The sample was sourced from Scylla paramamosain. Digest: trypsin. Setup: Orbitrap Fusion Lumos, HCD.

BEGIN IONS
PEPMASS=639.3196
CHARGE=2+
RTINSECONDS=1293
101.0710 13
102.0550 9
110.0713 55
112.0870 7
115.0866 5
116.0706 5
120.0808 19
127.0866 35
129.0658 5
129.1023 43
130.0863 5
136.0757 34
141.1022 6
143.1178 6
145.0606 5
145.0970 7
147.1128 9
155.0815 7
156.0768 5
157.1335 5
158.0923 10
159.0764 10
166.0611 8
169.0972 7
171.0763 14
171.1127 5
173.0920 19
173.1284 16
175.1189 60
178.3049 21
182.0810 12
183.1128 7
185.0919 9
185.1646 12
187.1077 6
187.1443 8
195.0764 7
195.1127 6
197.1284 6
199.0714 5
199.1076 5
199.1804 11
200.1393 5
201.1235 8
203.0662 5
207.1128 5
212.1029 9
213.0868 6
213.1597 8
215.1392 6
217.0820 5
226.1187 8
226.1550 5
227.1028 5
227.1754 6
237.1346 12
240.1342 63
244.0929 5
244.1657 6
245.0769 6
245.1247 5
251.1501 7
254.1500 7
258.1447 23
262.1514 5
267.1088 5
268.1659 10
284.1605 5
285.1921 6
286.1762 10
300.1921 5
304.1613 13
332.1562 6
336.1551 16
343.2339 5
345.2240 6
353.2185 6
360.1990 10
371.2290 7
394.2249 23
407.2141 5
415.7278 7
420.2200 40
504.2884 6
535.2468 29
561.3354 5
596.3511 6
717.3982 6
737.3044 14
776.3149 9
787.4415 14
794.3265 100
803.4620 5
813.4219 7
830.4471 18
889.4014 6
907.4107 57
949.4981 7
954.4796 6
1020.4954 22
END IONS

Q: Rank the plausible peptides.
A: ASVLLGSDDASSR
How sure: confident, 99%

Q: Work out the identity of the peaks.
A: imm. R-NH3 at 112.0870, y1-NH3 at 158.0923, b2 at 159.0764, y1 at 175.1189, b3-H2O at 240.1342, y2-NH3 at 245.1247, b3 at 258.1447, y2 at 262.1514, internal SVL at 300.1921, y3-NH3 at 332.1562, a4 at 343.2339, b4-H2O at 353.2185, b4 at 371.2290, y4 at 420.2200, y5 at 535.2468, y7 at 737.3044, y8-H2O at 776.3149, y8 at 794.3265, y9-H2O at 889.4014, y9 at 907.4107, y10 at 1020.4954